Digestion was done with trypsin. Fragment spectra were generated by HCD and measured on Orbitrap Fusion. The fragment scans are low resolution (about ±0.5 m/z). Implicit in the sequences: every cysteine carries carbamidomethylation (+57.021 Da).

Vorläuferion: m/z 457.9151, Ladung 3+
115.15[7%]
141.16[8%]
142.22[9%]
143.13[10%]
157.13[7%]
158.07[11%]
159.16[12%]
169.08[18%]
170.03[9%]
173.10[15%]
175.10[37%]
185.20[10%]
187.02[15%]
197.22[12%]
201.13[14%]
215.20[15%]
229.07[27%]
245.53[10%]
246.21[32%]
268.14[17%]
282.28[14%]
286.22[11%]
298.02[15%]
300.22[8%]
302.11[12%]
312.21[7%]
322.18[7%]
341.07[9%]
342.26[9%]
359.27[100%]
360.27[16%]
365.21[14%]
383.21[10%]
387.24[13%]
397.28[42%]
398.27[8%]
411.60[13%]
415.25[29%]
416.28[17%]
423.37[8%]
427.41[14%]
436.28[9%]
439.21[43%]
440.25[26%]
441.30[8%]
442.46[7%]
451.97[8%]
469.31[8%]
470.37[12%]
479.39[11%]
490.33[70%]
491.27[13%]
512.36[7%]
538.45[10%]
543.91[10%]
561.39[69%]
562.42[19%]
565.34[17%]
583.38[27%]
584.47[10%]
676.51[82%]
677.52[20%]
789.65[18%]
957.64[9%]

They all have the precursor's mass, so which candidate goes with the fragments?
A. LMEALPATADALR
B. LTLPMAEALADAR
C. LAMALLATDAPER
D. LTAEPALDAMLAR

Select D (LTAEPALDAMLAR).

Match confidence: 99%
Assignments: y1-H2O at 157.13, y1 at 175.10, b2-H2O at 197.22, b2 at 215.20, y2 at 246.21, b3 at 286.22, y3 at 359.27, y3 isotope at 360.27, b4-H2O or b8-H2O++ at 397.28, b4 at 415.25, p-H2O+++ at 451.97, y9++ at 479.39, y4 at 490.33, y4 isotope at 491.27, b5 at 512.36, y10++ at 543.91, y5 at 561.39, y5 isotope at 562.42, b6-H2O at 565.34, b6 at 583.38, b6 isotope at 584.47, y6 at 676.51, y6 isotope at 677.52, y9 at 957.64